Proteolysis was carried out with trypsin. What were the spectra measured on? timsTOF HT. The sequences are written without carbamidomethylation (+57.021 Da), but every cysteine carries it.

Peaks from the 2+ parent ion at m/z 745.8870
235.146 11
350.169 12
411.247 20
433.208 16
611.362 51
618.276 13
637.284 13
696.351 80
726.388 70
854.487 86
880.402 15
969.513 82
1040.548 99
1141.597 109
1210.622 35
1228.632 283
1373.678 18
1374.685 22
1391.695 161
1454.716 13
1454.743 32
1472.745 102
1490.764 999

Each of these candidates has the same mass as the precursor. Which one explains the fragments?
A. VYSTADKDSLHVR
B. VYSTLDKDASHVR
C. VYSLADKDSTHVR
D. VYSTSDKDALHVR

A

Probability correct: 99%
Fragment matches: 235.146 a2; 350.169 b3; 411.247 y3; 433.208 b4-H2O; 611.362 y5; 637.284 b6; 696.351 y12(2+); 726.388 y6; 854.487 y7; 880.402 b8; 969.513 y8; 1040.548 y9; 1141.597 y10; 1210.622 y11-H2O; 1228.632 y11; 1373.678 y12-H2O; 1374.685 y12-H2O 13C; 1391.695 y12; 1490.764 parent